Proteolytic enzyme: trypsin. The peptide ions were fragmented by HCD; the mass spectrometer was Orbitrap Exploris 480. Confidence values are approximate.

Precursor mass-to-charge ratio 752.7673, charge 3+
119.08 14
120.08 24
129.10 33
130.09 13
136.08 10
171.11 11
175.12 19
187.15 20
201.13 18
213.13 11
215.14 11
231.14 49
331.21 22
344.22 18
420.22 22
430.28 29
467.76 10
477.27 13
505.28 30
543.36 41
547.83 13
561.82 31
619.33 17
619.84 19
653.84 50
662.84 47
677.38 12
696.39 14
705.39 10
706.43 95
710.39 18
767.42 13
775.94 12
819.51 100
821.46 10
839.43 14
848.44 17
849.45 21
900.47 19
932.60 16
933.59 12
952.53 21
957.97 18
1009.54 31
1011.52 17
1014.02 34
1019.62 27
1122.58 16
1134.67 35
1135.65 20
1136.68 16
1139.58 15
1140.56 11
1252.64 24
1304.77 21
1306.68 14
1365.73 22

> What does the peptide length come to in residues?
It has 22 residues.

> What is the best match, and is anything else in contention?
KGAGHSISTLGLDSILYLVGVR
Assignment confidence: secure, 99%

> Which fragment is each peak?
120.08: b3-H2O^2+ | 136.08: imm. Y | 171.11: LG internal | 175.12: y1 | 187.15: TL-CO internal | 201.13: SI internal | 215.14: TL internal | 331.21: y3 | 420.22: b9^2+ | 430.28: y4 | 467.76: b10-H2O^2+ | 505.28: b11^2+ | 543.36: y5 | 561.82: b12^2+ | 619.33: b13^2+ | 619.84: b13^2+ iso1 | 653.84: b14-H2O^2+ | 662.84: b14^2+ | 706.43: y6 | 710.39: b15-H2O^2+ | 767.42: b16-NH3^2+ | 775.94: b16^2+ | 819.51: y7 | 839.43: b9 | 932.60: y8 | 952.53: b10 | 1009.54: b11 | 1019.62: y9 | 1134.67: y10 | 1304.77: y12 | 1306.68: b14-H2O

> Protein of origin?
Phosphoserine phosphatase (serB, A0A4P6HI37, Solidesulfovibrio carbinolicus), residues 379 to 400.

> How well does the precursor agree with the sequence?
The theoretical value, m/z 752.7619, yields a relative error of +7.2 ppm.